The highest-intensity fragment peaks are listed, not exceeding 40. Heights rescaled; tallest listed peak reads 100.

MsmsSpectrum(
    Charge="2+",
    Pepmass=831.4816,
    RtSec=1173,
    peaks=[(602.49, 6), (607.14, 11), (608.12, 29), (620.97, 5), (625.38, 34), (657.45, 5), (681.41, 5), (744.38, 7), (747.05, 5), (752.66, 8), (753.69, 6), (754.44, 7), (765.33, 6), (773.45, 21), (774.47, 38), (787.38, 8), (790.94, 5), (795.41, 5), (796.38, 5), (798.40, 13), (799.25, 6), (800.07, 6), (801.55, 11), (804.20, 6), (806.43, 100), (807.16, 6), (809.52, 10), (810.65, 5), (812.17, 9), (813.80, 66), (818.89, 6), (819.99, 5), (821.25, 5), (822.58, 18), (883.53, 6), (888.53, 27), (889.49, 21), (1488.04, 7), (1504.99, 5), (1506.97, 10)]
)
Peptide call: (+229.16)-AK(+229.16)DDATLSGK(+42.01)R, 0.99
Mods: a TMT 6/10/11-plex tag on the N-terminus, a TMT 6/10/11-plex tag on K2 and acetylation on K10
Molecular formula: C65[13C]8H126N18[15N]2O23
Theoretical neutral mass: 1660.9514 Da
Precursor error: -1.6 ppm
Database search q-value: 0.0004
Protein match: 28 kDa heat- and acid-stable phosphoprotein (PDAP1, Q13442)
Location: 163-173
Organism: Homo sapiens
Labelled peaks:
602.49: y5
681.41: y10++
773.45: b3
774.47: y7
822.58: precursor-H2O++
888.53: b4
889.49: y8

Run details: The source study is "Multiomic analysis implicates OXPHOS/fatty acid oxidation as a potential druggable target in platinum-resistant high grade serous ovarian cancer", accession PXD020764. Species of origin: Homo sapiens. The sample: material: cells; health: high grade serous ovarian cancer; extract: acetyl-lysine peptide enrichment (acetylome); multiplexed conditions: cell line pairs (platinum-sensitive and resistant), carboplatin 8 h, 24 h or vehicle, plus bridge channel. The digesting enzyme was trypsin. Which instrument and fragmentation? Orbitrap Fusion and CID. Fragment tolerance: 0.5 m/z.